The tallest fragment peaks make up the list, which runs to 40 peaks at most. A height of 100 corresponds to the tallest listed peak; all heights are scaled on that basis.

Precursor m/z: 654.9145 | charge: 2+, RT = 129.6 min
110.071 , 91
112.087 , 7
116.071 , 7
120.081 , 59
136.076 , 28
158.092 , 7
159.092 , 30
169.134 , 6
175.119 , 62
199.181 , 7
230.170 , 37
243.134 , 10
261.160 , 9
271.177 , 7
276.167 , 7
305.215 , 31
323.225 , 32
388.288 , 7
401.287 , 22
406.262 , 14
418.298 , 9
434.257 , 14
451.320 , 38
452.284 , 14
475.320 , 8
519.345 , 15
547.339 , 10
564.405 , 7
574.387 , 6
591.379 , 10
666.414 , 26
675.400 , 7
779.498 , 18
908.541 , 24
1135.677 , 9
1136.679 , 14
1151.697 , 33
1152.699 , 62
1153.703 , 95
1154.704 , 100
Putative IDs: {"(+304.21)-TLFLELIR": "99%"}
Mods: a TMTpro tag on the N-terminus
Precursor error: +0.5 ppm
Explained intensity: 31%
Bond coverage: 6 of 7
Protein's organism: Homo sapiens
Measured neutral mass: 1307.814 Da
Fragment annotation: Imm-R-NH3 (112.09), Imm-F (120.08), y1-NH3+ (158.09), y1+ (175.12), y2-NH3+ (271.18), intact tag (305.22), y3+ (401.29), b1+ (406.26), y7++ (452.28), b2+ (519.35), b3+ (666.41), b4+ (779.50), b5+ (908.54)

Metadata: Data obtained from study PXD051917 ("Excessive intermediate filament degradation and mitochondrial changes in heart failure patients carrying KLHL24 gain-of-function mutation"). Organism of origin: Homo sapiens. The proteins were cleaved with trypsin. The instrument in this experiment was Orbitrap Exploris 480; ions were fragmented by HCD.